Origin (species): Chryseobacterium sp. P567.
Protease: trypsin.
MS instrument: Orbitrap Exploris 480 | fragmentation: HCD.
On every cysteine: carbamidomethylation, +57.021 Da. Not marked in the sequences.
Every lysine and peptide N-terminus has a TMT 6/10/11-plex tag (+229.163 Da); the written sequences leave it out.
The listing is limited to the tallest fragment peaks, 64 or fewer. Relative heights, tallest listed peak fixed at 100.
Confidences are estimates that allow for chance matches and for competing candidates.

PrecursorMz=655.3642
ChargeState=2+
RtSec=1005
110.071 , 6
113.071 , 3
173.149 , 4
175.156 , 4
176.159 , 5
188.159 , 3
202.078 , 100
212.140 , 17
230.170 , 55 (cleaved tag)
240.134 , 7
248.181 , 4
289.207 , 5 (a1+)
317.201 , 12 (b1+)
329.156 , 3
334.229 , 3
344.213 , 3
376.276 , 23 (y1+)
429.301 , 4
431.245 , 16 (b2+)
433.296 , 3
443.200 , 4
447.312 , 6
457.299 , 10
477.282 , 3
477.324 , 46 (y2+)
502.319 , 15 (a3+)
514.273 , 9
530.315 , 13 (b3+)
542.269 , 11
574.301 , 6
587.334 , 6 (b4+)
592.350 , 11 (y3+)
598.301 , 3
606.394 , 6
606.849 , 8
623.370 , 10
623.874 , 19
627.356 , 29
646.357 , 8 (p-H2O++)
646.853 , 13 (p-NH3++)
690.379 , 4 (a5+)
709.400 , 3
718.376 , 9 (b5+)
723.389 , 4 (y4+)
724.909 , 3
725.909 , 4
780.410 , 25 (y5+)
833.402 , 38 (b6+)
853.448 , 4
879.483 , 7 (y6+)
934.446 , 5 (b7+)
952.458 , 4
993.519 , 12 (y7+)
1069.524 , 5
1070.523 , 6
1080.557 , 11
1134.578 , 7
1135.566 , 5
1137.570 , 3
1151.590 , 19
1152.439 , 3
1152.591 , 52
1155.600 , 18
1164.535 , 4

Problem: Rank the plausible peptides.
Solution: SNVGMDTK
Certainty: confident
Not ruled out: nothing close

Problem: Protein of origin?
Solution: Outer membrane protein/protective antigen OMA87 (EU348_01455, A0A411DHR9, Chryseobacterium indologenes), residues 287 to 294.

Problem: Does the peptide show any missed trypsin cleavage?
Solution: None.

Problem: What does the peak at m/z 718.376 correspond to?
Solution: The identity of the m/z 718.376 peak is b5+: the first 5 residues (SNVGM), charge 1+.

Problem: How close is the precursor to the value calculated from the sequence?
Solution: Calc. m/z 655.3629, error +1.9 ppm.